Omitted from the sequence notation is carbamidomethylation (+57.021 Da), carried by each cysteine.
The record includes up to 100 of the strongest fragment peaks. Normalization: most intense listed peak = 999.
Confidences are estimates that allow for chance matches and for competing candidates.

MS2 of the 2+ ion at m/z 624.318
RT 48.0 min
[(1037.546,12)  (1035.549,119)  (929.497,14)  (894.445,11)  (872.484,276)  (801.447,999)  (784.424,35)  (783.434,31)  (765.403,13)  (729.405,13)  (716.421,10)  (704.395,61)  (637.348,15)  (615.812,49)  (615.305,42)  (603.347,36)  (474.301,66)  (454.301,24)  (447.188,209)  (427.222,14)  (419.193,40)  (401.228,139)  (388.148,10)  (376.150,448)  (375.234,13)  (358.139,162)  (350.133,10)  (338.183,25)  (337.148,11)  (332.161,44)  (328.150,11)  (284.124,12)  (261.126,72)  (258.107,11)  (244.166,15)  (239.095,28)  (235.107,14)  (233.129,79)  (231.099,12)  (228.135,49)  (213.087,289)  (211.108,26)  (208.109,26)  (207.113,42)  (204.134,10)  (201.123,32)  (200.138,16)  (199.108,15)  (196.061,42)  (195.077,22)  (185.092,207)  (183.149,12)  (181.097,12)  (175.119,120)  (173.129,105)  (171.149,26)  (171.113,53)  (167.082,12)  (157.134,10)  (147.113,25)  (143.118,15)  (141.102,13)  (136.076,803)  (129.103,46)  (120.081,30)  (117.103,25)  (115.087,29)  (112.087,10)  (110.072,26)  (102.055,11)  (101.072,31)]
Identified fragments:
y1+ +R	175.12
y3+ +SI	375.23
y4+ +V	474.30
y5+ +E	603.35
y6+ +T	704.40
y7+ +P	801.45
y7++	401.23
y8+ +A	872.48
y9+ +Y	1035.55
b2+ +DP	213.09
b3+ +Y	376.15
b4+ +A	447.19
y7-H2O+	783.43
y7-NH3+	784.42
b2-H2O+	195.08
b3-H2O+	358.14
a2+	185.09
a4+	419.19
int PT-CO	171.11
int SI-CO	173.13
int PT-H2O	181.10
int PT	199.11
int SI	201.12
int YA-CO	207.11
int TE	231.10
int PY-CO	233.13
int YA	235.11
int PY	261.13
int PTE	328.15
int PYA	332.16
int PTEV	427.22
immonium E	102.06
immonium R-NH3	112.09
immonium Y	136.08
ID: DPYAPTEVSIR 99%
Chemical formula: C55H86N14O19
Explained intensity: 85%
Organism: Paracoccus denitrificans

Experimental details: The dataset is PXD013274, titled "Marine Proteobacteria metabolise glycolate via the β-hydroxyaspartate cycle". Organism(s): Paracoccus denitrificans PD1222. Sample conditions: strain: PD1222; material: cells; time: mid-exponential phase; extract: SDS lysate, tryptic peptides (SP3). Proteolytic enzyme: trypsin. The mass spectrometer used for acquisition was Q Exactive.